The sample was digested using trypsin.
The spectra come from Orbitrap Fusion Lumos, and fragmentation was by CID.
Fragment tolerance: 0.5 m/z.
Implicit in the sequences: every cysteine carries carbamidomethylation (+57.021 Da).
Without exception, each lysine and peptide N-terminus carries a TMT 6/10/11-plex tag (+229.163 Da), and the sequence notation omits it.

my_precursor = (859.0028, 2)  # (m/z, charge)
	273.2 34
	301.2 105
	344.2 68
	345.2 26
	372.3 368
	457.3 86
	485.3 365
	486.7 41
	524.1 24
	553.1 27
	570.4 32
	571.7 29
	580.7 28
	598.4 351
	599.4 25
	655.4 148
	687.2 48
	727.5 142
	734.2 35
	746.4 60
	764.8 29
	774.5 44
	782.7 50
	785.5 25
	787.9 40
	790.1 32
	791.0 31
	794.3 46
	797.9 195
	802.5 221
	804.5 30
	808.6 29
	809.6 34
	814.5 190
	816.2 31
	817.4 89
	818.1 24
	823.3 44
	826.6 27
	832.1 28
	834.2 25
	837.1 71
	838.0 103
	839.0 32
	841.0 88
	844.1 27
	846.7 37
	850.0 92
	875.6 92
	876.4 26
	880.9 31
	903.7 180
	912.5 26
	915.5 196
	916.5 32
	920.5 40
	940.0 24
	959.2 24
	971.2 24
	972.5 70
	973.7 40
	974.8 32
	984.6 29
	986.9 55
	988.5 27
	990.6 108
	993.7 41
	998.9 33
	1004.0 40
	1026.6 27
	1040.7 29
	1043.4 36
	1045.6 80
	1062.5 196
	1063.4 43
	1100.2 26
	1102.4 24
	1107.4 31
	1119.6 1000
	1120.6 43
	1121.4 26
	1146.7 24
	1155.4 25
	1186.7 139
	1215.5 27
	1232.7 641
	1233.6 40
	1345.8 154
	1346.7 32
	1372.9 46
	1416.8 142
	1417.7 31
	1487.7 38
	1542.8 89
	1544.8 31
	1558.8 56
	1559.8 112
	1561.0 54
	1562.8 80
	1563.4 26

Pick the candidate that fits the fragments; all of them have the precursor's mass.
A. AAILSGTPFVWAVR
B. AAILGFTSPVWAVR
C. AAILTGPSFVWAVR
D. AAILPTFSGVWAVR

Answer: B

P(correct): 99%
Annotation: 273.2 a1, 301.2 b1, 344.2 a2, 372.3 b2, 457.3 a3, 485.3 b3, 570.4 a4, 598.4 b4, 599.4 b4 M+1, 655.4 b5, 727.5 y6, 774.5 a6, 802.5 b6, 814.5 y7, 850.0 prec-H2O^2, 875.6 a7, 903.7 b7, 915.5 y8, 916.5 y8 M+1, 972.5 b8-H2O, 973.7 b8-H2O M+1, 990.6 b8, 1045.6 y9-NH3, 1062.5 y9, 1063.4 y9 M+1, 1119.6 y10, 1120.6 y10 M+1, 1186.7 b10, 1232.7 y11, 1233.6 y11 M+1, 1345.8 y12, 1346.7 y12 M+1, 1372.9 b11, 1416.8 y13, 1417.7 y13 M+1, 1542.8 b13